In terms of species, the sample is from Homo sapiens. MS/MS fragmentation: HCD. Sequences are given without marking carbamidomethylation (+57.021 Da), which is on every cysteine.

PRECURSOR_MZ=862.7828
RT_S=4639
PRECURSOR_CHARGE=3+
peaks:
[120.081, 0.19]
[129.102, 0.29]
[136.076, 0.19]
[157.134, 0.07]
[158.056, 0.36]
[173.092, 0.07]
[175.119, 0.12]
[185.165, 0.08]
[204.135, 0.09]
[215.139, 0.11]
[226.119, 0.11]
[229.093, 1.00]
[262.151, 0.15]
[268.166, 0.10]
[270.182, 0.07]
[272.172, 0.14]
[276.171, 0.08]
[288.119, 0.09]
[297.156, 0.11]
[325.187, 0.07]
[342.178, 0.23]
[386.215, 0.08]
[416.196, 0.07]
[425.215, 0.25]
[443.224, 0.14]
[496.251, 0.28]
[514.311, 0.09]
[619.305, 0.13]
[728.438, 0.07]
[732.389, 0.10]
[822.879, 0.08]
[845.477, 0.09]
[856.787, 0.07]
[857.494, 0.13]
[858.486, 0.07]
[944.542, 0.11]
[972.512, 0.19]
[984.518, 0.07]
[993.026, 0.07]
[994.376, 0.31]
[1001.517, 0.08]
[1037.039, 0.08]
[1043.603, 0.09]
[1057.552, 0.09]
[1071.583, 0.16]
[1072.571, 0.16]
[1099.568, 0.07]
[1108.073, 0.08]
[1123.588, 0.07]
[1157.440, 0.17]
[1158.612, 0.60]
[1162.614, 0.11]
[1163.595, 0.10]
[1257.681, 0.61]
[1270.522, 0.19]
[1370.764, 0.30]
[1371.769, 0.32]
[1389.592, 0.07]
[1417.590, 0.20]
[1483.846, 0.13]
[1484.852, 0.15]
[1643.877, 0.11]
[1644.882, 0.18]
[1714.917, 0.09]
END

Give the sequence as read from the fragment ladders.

The precursor sits at m/z 862.7828 with charge 3+, so the neutral mass is 2585.327 Da.

Take water plus a proton (19.018) as the start and read the y series from the C-terminus:
y1 175.119: +156.101 = R
y2 272.172: +97.053 = P
y3 386.215: +114.043 = N
y4 514.311: +128.096 = K
y6 728.438: +214.127 = possibly L/I + T
y8 972.512: +244.074 = possibly D + E, or M(+15.99) + P
y9 1071.583: +99.071 = V
y10 1158.612: +87.029 = S
y11 1257.681: +99.069 = V
y12 1370.764: +113.083 = L/I
y13 1483.846: +113.082 = L/I
y14 1643.877: +160.031 = C(+57.02)
y15 1714.917: +71.040 = A
MH+ minus the last y ion: 871.42 = an unassigned stretch

b ions in order from the N-terminus, measured from a proton (1.007):
b1 158.056: +157.049 = N with the terminal +43.01
b2 229.093: +71.037 = A
b3 342.178: +113.085 = L/I
b4 443.224: +101.046 = T

Given the precursor mass, the b ion at 443.224 and the y ion at 1714.917 break bonds that are 429.20 apart: an unassigned stretch

Result: [Carbamyl]-NALT[gap 429.20]ACLLVSV[gap 244.074][gap 214.127]KNPR, incomplete where a mass is shown. Each L may be isoleucine.

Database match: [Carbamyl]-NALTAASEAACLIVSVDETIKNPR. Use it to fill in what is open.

429.20 = AASEA (calculated 429.186)
244.074 = DE (calculated 244.070)
214.127 = TI (calculated 214.132)
Its calculated mass is 2585.312 Da, and the precursor gives 2585.327.

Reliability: firm, 99%
Interpreted peaks: {"y1 +R": 175.119, "y2 +P": 272.172, "y3 +N": 386.215, "y4 +K": 514.311, "y6 +TI": 728.438, "y8 +DE": 972.512, "y9 +V": 1071.583, "y10 +S": 1158.612, "y11 +V": 1257.681, "y12 +I": 1370.764, "y13 +L": 1483.846, "y14 +C": 1643.877, "y15 +A": 1714.917, "y18^2 +SEA": 1001.517, "y19^2 +A": 1037.039, "b1 +[Carbamyl]-N": 158.056, "b2 +A": 229.093, "b3 +L": 342.178, "b4 +T": 443.224, "b4-H2O": 425.215, "b5-H2O": 496.251, "int TA": 173.092, "int LT": 215.139, "int ASE": 288.119, "int AACL": 416.196, "y12 M+1": 1371.769, "y13 M+1": 1484.852, "y14 M+1": 1644.882}